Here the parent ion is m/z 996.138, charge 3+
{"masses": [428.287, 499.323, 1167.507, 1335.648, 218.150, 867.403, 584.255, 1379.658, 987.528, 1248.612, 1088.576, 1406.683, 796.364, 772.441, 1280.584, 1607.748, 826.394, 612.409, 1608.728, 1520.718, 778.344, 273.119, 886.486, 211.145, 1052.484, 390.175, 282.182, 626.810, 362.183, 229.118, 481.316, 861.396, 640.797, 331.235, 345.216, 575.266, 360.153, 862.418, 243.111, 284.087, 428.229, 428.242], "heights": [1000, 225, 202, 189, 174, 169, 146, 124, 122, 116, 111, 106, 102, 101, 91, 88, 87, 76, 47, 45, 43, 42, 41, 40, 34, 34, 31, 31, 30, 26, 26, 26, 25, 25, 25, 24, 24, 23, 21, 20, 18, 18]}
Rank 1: GANFDKYAGQDIVSNASC(+57.02)TTNC(+57.02)LAPLAK, 0.99
Matched intensity: 94%
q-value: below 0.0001
Protein match: Glyceraldehyde-3-phosphate dehydrogenase A (gapA, P0A9B4)
Residues: 133-160
Protein's organism: Escherichia coli
Neutral mass: 2985.392 Da
Residues the ladder does not order: G1-N3, D5-Y7, G9-Q10, A27-K28
Marked peaks:
y2	218.150
y3	331.235
y4	428.287
y5	499.323
y6	612.409
y7	772.441
y8	886.486
y9	987.528
y10	1088.576
y11	1248.612
y12	1335.648
y13	1406.683
y14	1520.718
y15	1607.748
b3	243.111
b4	390.175
b7	796.364
b8	867.403
b10	1052.484
b11	1167.507
b11(2+)	584.255
b12	1280.584
b12(2+)	640.797
b13	1379.658
b16(2+)	826.394
b7-H2O	778.344
b17-NH3(2+)	861.396
a4	362.183
internal PL	211.145
internal DI	229.118
internal SNA	273.119
internal LAP	282.182
internal SNAS	360.153

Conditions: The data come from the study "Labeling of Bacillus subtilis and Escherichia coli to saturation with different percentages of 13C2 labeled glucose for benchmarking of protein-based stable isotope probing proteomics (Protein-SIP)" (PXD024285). Species listed for the study: Escherichia coli and Bacillus subtilis subsp. subtilis 6051-HGW. Sample details: strain: K12; material: cells; medium: M9 minimal medium with glucose; treatment: glucose-2-13C labeling; dose: 0% 13C2 glucose (natural abundance). Cleaved with trypsin. Fragmentation by HCD; spectra measured on Q Exactive Plus.